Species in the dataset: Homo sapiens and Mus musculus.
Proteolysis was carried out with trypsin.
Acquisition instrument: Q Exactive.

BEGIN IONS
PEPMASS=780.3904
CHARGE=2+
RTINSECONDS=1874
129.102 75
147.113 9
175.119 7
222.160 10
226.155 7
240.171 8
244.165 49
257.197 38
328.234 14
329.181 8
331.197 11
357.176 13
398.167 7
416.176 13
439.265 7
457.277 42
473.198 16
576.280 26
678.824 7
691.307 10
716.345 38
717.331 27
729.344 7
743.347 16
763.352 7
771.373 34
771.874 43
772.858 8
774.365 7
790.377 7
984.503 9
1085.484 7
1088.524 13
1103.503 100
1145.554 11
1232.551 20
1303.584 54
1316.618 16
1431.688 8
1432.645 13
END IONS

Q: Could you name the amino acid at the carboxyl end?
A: It is lysine (K).

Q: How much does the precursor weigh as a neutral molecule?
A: Taking the proton mass 1.00728 off the m/z and then multiplying by 2 gives 1558.766 Da.

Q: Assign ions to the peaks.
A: 129.102 (y1-H2O), 147.113 (y1), 226.155 (y2-H2O), 240.171 (b2-NH3), 244.165 (y2), 257.197 (b2), 328.234 (b3), 329.181 (int KAE), 331.197 (y3), 439.265 (b4-H2O), 457.277 (b4), 576.280 (y5), 691.307 (y6), 716.345 (y13^2), 771.874 (precursor-NH3^2), 790.377 (y7), 984.503 (b9), 1085.484 (y10-H2O), 1103.503 (y10), 1232.551 (y11), 1303.584 (y12), 1316.618 (b12), 1431.688 (y13)

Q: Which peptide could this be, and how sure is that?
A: KKAEPSEVDMNSPK
Posterior probability: 0.99